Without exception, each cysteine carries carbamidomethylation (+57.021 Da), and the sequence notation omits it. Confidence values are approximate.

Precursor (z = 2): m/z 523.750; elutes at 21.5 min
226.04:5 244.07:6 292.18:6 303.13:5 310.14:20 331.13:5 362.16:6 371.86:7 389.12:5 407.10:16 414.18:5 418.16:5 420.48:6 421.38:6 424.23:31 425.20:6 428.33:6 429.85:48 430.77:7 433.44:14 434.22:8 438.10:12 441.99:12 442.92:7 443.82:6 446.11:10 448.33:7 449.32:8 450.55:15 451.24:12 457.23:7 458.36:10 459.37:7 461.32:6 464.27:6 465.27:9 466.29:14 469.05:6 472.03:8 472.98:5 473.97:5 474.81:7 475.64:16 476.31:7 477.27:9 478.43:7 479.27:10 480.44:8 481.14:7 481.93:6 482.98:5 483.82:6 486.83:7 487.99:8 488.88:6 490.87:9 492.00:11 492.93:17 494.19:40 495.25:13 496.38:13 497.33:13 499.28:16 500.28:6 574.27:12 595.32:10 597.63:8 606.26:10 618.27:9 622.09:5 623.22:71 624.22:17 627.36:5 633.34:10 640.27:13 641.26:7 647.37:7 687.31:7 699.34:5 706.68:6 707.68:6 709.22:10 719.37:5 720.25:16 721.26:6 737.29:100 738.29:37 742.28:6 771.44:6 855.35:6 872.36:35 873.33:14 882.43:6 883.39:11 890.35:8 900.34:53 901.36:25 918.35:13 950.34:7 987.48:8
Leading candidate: RSSYENYK
Assignment confidence: 99%
Modifications: none
Molecular formula: C45H67N13O16
Monoisotopic mass: 1045.4829 Da
Share of listed intensity explained: 44%
Cleavages seen: 7 of 7
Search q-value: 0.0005
From protein: P110 membrane protein (p110, Q600G1)
Protein positions: 652-659
Observed mass: 1045.485 Da
Identified fragments:
310.14: y(2) +YK
424.23: y(3) +N
890.35: y(7)
244.07: b(2) +RS
331.13: b(3) +S
494.19: b(4) +Y
623.22: b(5) +E
737.29: b(6) +N
900.34: b(7) +Y
226.04: b(2)-18
477.27: b(4)-17
606.26: b(5)-17
719.37: b(6)-18
720.25: b(6)-17
882.43: b(7)-18
883.39: b(7)-17
303.13: a(3)
872.36: a(7) or y(7)-18
425.20: y(3) isotope
495.25: b(4) isotope
624.22: b(5) isotope
721.26: b(6)-17 isotope
738.29: b(6) isotope
901.36: b(7) isotope

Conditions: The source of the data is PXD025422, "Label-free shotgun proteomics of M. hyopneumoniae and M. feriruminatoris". Species in the dataset: Mesomycoplasma hyopneumoniae 232 and Mycoplasma feriruminatoris. Recorded for this sample: strain: 232; material: cells; medium: Hayflick medium without glucose with 0.5% sodium pyruvate; time: 48 h growth. Enzyme used for proteolysis: trypsin. Instrument used: LTQ Orbitrap Velos. Fragmentation used: CID. Expect fragment mass errors of up to 0.5 m/z.